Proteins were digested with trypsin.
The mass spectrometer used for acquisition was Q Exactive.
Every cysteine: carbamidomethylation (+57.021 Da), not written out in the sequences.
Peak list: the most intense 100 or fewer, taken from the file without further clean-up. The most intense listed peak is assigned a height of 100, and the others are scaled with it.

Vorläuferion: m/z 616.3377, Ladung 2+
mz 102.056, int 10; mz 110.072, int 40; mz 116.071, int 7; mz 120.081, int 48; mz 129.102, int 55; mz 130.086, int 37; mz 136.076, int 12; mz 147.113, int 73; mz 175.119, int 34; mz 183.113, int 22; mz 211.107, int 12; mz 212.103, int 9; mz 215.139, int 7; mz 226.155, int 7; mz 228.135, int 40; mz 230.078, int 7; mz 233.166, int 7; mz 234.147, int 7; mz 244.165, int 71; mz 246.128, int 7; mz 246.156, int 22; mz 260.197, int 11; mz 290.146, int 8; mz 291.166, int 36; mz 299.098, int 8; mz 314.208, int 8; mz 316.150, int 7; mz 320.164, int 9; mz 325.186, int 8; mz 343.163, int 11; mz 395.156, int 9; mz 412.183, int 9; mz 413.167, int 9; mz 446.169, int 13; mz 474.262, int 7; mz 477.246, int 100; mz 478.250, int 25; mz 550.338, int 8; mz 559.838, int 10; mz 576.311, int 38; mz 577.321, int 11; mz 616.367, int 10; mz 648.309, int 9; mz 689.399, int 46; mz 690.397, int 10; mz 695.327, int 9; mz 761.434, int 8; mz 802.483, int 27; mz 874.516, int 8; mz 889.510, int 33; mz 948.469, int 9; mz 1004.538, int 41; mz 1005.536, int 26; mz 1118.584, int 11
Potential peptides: {"LNDSLIVWGSK": "almost certain"}
Elemental formula: C56H90N14O17 | Calculated monoisotopic mass: 1230.6608 Da | Precursor error: +0.0 ppm | Neutral mass: 1230.661 Da | Order taken from the database: none
Peak annotations: y1-H2O = 129.102, y1-NH3 = 130.086, y1 = 147.113, b2-NH3 = 211.107, b2 = 228.135, int(ND) = 230.078, y2 = 234.147, y3 = 291.166, int(SLI) = 314.208, int(DSL) = 316.150, b3 = 343.163, b4-H2O = 412.183, b4-NH3 = 413.167, y4 = 477.246, y4 13C = 478.250, y5 = 576.311, y6 = 689.399, y6 13C = 690.397, y7 = 802.483, y8 = 889.510, y9 = 1004.538, y9 13C = 1005.536, y10 = 1118.584